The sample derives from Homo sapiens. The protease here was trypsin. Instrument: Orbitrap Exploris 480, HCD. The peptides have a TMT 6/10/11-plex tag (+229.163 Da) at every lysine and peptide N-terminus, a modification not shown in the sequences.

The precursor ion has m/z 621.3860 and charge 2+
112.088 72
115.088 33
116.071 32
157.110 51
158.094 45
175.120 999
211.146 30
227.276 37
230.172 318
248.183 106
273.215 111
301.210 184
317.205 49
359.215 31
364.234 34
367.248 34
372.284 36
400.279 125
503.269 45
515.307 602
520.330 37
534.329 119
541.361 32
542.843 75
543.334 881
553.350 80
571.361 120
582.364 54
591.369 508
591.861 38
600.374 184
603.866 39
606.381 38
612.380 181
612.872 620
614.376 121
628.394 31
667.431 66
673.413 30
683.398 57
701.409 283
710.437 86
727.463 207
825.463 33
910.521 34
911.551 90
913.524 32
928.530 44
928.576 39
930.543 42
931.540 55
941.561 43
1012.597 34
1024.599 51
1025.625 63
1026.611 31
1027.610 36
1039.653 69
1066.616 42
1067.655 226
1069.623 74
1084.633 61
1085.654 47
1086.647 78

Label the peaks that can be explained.
112.088 immonium R-17; 157.110 y1-18; 158.094 y1-17; 175.120 y1; 211.146 int(PL); 230.172 intact tag; 273.215 a1; 301.210 b1; 364.234 y6^2; 367.248 int(PLR); 372.284 a2; 400.279 b2; 515.307 b3; 534.329 b8^2; 541.361 y4; 612.380 p-18^2; 612.872 p-17^2; 614.376 b4; 628.394 y5; 673.413 a5; 683.398 b5-18; 701.409 b5; 710.437 y6-17; 727.463 y6; 825.463 y7-17; 911.551 b7; 941.561 y8; 1039.653 a8; 1067.655 b8

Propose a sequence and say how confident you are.
AVDVSPLRR
Est. probability: 99%